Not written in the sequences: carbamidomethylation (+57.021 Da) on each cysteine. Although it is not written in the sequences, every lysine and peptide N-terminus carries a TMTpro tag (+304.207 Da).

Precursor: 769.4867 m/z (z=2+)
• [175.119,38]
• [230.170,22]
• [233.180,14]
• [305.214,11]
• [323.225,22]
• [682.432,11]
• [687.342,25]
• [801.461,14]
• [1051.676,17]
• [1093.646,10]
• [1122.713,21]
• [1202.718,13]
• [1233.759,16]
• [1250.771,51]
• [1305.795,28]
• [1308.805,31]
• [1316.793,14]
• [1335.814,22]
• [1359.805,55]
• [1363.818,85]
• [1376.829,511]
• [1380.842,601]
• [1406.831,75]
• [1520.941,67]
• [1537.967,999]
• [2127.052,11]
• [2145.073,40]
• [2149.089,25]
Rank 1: KTNVAQIR (prob. 90%)
Modified residues: only the fixed ones; Matched intensity: 41%; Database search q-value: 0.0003; Protein: AMP deaminase 3 (Ampd3, O09178); Residues: 729-736; Species: Rattus norvegicus; Precursor neutral mass: 1536.959 Da; Order taken from the database: T2-V4
Peak identities: 175.12 y1, 305.21 tag ion, 682.43 b7++, 801.46 y7, 1051.68 b4, 1122.71 b5, 1250.77 b6, 1537.97 prec

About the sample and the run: Species of origin: Rattus norvegicus. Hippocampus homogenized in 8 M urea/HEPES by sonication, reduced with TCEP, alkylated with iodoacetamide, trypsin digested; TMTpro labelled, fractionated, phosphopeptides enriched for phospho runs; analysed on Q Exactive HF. Conditions of this sample: material: hippocampus; time: aged (70 weeks old at start); tmt mix: ethanol gavage and water gavage rats; fraction: 15. Proteolysis: trypsin. The experiment used Q Exactive HF as its mass spectrometer.